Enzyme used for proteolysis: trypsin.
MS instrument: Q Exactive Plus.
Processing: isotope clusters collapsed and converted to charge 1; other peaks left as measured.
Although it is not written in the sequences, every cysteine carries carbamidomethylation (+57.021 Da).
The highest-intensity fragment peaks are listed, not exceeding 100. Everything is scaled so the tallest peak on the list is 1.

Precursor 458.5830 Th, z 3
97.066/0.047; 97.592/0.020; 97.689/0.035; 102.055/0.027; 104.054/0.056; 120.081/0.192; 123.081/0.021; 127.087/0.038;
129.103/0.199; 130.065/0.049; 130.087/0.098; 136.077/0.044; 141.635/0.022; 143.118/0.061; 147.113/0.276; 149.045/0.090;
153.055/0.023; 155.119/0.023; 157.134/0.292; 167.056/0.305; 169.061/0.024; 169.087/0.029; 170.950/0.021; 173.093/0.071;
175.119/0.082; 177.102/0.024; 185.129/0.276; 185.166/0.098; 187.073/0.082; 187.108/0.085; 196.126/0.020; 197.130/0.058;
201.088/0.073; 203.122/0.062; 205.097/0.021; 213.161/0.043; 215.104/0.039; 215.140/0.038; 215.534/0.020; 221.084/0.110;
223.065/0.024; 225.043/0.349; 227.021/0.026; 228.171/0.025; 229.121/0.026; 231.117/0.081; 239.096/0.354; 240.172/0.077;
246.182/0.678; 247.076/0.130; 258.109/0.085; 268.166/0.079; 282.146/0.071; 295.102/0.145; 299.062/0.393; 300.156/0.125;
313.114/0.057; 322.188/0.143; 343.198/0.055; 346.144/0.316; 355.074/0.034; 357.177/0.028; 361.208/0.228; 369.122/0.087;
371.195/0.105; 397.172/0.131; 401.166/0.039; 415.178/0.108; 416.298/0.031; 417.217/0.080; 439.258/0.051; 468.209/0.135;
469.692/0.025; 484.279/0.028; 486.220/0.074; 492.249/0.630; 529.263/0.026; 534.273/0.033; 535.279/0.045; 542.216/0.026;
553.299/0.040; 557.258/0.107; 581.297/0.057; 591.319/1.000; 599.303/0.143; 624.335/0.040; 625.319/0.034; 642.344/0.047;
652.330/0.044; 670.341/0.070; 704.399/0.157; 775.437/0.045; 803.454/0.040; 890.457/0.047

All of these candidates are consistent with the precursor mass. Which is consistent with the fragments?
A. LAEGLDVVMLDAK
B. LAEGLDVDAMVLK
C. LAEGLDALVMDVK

C

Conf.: firm
Identified fragments: 102.055 = E immonium | 104.054 = M immonium | 129.103 = y(1)-H2O | 130.087 = y(1)-NH3 | 147.113 = y(1) | 157.134 = a(2) | 169.061 = internal EG-H2O | 173.093 = internal AE-CO | 185.129 = b(2) | 185.166 = internal LV-CO | 187.073 = internal EG | 187.108 = internal DV-CO | 201.088 = internal AE | 203.122 = internal VM-CO | 213.161 = internal LV | 215.104 = internal DV | 228.171 = y(2)-H2O | 229.121 = internal LD | 231.117 = internal VM | 246.182 = y(2) | 247.076 = internal MD | 258.109 = internal AEG | 282.146 = internal EGL-H2O | 300.156 = internal EGL | 343.198 = y(3)-H2O | 346.144 = internal VMD | 357.177 = internal GLDA | 361.208 = y(3) | 371.195 = b(4) | 484.279 = b(5) | 492.249 = y(4) | 581.297 = b(6)-H2O | 591.319 = y(5) | 599.303 = b(6) | 642.344 = a(7) | 652.330 = b(7)-H2O | 670.341 = b(7) | 704.399 = y(6) | 775.437 = y(7) | 890.457 = y(8)